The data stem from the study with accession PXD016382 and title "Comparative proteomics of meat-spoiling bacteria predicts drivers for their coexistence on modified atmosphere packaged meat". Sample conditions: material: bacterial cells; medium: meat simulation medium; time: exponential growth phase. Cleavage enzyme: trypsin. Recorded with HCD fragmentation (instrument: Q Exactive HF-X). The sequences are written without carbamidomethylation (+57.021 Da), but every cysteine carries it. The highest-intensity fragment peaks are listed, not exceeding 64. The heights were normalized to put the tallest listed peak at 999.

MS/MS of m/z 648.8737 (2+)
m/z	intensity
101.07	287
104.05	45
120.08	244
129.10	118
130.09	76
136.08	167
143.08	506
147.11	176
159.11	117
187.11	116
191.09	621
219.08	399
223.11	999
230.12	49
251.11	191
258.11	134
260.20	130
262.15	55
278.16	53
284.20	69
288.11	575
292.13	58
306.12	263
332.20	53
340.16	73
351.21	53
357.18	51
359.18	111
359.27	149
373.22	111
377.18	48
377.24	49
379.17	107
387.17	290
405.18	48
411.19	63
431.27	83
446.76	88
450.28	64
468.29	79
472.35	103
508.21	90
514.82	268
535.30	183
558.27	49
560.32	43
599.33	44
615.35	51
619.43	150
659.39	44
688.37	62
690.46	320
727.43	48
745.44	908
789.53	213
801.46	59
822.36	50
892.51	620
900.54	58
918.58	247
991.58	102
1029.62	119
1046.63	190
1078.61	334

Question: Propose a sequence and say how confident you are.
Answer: SYQEVAFIVLK - 99%

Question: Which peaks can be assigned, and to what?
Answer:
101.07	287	imm(Q)
104.05	45	?
120.08	244	imm(F)
129.10	118	y1-H2O
130.09	76	y1-NH3
136.08	167	imm(Y)
143.08	506	?
147.11	176	y1
159.11	117	?
187.11	116	?
191.09	621	?
219.08	399	?
223.11	999	a2
230.12	49	?
251.11	191	b2
258.11	134	?
260.20	130	y2
262.15	55	?
278.16	53	?
284.20	69	?
288.11	575	?
292.13	58	?
306.12	263	?
332.20	53	int. AFI
340.16	73	?
351.21	53	?
357.18	51	int. QEV
359.18	111	?
359.27	149	y3
373.22	111	?
377.18	48	?
377.24	49	?
379.17	107	b3
387.17	290	?
405.18	48	?
411.19	63	?
431.27	83	int. VAFI
446.76	88	?
450.28	64	?
468.29	79	?
472.35	103	y4
508.21	90	b4
514.82	268	y9-H2O 2+
535.30	183	?
558.27	49	?
560.32	43	?
599.33	44	?
615.35	51	?
619.43	150	y5
659.39	44	?
688.37	62	?
690.46	320	y6
727.43	48	?
745.44	908	?
789.53	213	y7
801.46	59	?
822.36	50	?
892.51	620	?
900.54	58	?
918.58	247	y8
991.58	102	?
1029.62	119	y9-NH3
1046.63	190	y9
1078.61	334	?

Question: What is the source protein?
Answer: Threonine synthase (thrC, A0AAW9K2K4, Carnobacterium maltaromaticum), residues 51 to 61.

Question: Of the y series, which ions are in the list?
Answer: y1, y2, y3, y4, y5, y6, y7, y8 and y9.

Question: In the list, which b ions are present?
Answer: b2, b3 and b4.

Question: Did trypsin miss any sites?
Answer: Zero.